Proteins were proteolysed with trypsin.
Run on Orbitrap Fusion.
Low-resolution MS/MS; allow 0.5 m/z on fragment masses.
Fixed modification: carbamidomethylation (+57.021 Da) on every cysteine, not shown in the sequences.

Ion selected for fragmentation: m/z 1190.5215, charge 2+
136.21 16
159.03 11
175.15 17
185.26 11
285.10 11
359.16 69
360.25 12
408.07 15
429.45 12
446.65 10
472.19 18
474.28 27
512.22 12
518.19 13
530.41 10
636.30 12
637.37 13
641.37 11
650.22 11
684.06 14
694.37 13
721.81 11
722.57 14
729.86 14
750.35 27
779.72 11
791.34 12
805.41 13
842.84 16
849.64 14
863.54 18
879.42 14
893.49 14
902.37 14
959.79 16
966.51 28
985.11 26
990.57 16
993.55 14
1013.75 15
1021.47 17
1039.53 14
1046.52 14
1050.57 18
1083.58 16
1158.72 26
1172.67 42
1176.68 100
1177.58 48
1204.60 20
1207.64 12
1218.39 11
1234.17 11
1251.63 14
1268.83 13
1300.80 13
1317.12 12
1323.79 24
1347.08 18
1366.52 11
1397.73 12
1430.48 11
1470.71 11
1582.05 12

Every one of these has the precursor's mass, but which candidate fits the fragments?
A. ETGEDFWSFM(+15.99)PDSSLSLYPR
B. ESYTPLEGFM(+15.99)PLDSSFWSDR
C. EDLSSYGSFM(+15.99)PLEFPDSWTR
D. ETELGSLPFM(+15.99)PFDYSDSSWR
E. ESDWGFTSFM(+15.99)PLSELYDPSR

The answer is E, ESDWGFTSFM(+15.99)PLSELYDPSR. Matched b and y ion counts: 3 for A, 3 for B, 1 for C, 6 for D and 14 for E.

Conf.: secure, 99%
Assignments: 136.21 Y immonium, 159.03 W immonium, 175.15 y1, 359.16 y3, 360.25 y3 M+1, 474.28 y4, 518.19 b4, 637.37 y5, 694.37 a6, 722.57 b6, 750.35 y6, 779.72 y13²⁺, 805.41 b7-H2O, 879.42 y7, 966.51 y8, 1039.53 b9-H2O, 1158.72 y10-H2O, 1176.68 y10, 1177.58 y10 M+1, 1204.60 b10, 1323.79 y11, 1470.71 y12